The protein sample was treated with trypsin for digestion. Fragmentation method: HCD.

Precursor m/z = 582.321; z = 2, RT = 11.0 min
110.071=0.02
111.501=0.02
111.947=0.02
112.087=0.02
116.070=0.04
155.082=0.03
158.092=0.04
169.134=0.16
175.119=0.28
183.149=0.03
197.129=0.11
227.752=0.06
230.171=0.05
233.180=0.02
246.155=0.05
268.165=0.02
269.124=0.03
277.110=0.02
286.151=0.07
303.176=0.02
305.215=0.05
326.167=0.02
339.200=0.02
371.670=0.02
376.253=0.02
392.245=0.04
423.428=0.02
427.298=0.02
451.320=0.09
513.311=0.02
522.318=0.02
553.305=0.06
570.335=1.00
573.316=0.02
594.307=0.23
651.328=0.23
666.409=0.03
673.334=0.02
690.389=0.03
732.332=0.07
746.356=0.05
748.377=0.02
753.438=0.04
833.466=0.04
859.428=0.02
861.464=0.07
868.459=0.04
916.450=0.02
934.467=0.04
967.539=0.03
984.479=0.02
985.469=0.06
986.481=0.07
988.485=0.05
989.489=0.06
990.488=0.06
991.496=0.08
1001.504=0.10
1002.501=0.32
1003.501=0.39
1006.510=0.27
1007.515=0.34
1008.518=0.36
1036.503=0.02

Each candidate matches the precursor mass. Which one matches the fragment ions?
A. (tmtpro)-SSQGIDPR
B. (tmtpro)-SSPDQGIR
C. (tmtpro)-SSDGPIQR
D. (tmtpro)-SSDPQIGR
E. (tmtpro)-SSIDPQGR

Answer C: (tmtpro)-SSDGPIQR.

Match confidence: 0.98
Matched peaks: 175.119 [y1 +R] | 303.176 [y2 +Q] | 513.311 [y4 +PI] | 570.335 [y5 +G] | 392.245 [b1 +(tmtpro)-S] | 594.307 [b3 +SD] | 651.328 [b4 +G] | 748.377 [b5 +P] | 861.464 [b6 +I] | 158.092 [y1-NH3] | 286.151 [y2-NH3] | 553.305 [y5-NH3] | 833.466 [a6] | 573.316 [precursor-H2O 2+] | 268.165 [GPI internal] | 339.200 [PIQ internal] | 112.087 [immonium R-NH3] | 305.215 [tag ion]